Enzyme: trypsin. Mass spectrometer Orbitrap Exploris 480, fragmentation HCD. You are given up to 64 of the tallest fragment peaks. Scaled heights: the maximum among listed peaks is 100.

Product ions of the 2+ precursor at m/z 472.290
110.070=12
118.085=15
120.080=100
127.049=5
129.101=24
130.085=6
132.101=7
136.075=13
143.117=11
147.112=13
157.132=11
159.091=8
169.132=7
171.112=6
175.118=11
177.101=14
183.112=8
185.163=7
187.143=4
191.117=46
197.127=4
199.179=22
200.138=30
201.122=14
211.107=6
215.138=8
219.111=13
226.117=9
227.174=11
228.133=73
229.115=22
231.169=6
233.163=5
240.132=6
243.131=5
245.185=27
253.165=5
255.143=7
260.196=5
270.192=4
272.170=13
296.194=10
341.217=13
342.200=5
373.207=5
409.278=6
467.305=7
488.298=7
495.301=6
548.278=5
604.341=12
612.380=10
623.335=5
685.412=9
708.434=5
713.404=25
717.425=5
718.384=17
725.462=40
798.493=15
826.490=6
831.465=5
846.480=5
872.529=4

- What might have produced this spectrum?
  * AFLRPQLV, firm, 99%

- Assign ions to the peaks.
  y1 at 118.085, y2 at 231.169, y5 at 612.380, y6 at 725.462, y7 at 872.529, b2 at 219.111, b4 at 488.298, b6 at 713.404, b7 at 826.490, y3-H2O at 341.217, y3-NH3 at 342.200, y6-NH3 at 708.434, a2 at 191.117, a6 at 685.412, a7 at 798.493, LRPQ internal at 495.301, imm(F) at 120.080

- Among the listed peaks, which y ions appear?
  y1, y2, y5, y6 and y7.

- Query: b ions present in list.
  b2, b4, b6 and b7.

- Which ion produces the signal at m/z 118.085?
  What appears at m/z 118.085 is y1, namely the last residue (V), charge 1+.